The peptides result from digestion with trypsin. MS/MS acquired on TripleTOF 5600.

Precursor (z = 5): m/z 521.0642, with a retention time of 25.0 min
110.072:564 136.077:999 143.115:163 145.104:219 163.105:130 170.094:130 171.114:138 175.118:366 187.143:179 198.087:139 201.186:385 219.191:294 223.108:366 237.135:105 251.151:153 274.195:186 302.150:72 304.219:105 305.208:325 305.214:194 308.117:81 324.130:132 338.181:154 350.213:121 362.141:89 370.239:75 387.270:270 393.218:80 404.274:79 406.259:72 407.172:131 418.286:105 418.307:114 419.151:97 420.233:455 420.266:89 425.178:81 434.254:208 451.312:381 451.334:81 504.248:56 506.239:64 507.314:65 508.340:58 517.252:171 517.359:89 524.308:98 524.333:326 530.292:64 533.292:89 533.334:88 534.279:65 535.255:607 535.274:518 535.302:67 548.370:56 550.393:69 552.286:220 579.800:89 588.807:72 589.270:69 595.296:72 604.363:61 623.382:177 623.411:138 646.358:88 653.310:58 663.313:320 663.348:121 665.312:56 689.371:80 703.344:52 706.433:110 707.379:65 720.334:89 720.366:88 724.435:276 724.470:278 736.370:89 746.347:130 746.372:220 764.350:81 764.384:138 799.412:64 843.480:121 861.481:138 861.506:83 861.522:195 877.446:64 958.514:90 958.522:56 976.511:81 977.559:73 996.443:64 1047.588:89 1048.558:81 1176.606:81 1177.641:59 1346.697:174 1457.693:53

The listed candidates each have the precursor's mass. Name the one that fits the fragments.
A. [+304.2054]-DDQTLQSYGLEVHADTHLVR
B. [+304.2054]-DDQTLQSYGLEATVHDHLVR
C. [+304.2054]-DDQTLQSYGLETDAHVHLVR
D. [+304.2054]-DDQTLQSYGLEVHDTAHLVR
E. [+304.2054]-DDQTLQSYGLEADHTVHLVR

Answer: E ([+304.2054]-DDQTLQSYGLEADHTVHLVR).

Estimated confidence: confident, 99%
Assigned peaks:
imm. Y: 136.077
imm. H: 110.072
b2: 535.274
b1: 420.233
y1: 175.118
y4: 524.333
b3: 663.313
y6: 724.435
y3: 387.270
b4-H2O: 746.372
tag ion: 305.214
y2: 274.195
y12: 1346.697
b2-H2O: 517.252
internal GL-CO: 143.115
internal HTV: 338.181
internal HL: 251.151
internal GL: 171.114
b4: 764.384
y5: 623.411
internal ADH: 324.130
internal VHL: 350.213
y7-H2O: 843.480
y6-H2O: 706.433
internal VH: 237.135
y9²⁺: 524.308
a4: 736.370
y9: 1047.588
y10-H2O²⁺: 579.800
y7: 861.506
internal ADHT: 425.178
y8: 976.511
y10: 1176.606
y3-NH3: 370.239
y10²⁺: 588.807
y4-NH3: 507.314
b5: 877.446
y8-H2O: 958.522